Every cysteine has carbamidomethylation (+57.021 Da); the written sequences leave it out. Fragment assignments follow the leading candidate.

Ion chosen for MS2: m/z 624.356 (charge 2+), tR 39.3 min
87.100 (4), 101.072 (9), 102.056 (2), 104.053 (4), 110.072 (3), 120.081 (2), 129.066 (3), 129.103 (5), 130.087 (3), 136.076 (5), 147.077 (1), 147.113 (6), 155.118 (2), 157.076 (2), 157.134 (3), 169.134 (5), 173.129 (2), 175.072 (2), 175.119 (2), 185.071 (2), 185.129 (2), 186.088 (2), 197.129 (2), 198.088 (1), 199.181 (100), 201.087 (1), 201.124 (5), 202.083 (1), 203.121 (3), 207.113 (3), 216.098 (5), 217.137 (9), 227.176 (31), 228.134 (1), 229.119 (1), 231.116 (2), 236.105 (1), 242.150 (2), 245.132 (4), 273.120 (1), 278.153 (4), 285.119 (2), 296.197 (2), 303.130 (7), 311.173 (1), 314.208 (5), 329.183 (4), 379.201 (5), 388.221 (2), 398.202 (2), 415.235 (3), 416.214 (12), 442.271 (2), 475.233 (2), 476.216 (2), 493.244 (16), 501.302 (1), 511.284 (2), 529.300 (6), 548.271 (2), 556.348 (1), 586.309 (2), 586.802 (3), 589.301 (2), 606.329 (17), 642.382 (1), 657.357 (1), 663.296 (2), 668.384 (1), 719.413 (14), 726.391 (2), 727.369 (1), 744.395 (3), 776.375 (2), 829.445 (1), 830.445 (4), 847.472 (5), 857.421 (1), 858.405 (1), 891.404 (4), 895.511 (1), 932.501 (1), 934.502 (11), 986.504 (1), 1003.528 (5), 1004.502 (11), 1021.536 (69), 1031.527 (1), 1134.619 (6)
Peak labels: 147.113 y1, 278.153 y2, 379.201 y3, 493.244 y4, 606.329 y5, 719.413 y6, 847.472 y7, 934.502 y8, 1021.536 y9, 1134.619 y10, 227.176 b2, 314.208 b3, 529.300 b5, 642.382 b6, 129.103 y1-H2O, 130.087 y1-NH3, 475.233 y4-H2O, 476.216 y4-NH3, 589.301 y5-NH3, 830.445 y7-NH3, 415.235 y7-H2O++, 1003.528 y9-H2O, 1004.502 y9-NH3, 296.197 b3-H2O, 199.181 a2, 501.302 a5, 147.077 internal SS-CO, 173.129 internal IS-CO, 175.072 internal SS, 198.088 internal SQ-H2O, 201.124 internal IS, 216.098 internal SQ, 228.134 internal IN, 242.150 internal QI, 285.119 internal SSQ-H2O, 303.130 internal SSQ, 311.173 internal SQI-H2O, 329.183 internal SQI, 416.214 internal ISSQ, 442.271 internal SQII, 101.072 Imm-Q, 104.053 Imm-M
Possible identities: {"IISSQIINTMK": "99%"}
PTMs: none; Elemental formula: C54H98N14O17S; Theoretical neutral mass: 1246.6955 Da; Intensity explained: 79%; Bond coverage: 10 of 10; Protein's organism: Photorhabdus laumondii

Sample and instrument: Source organism: Photorhabdus laumondii. Proteolysis: trypsin. The instrument was Q Exactive.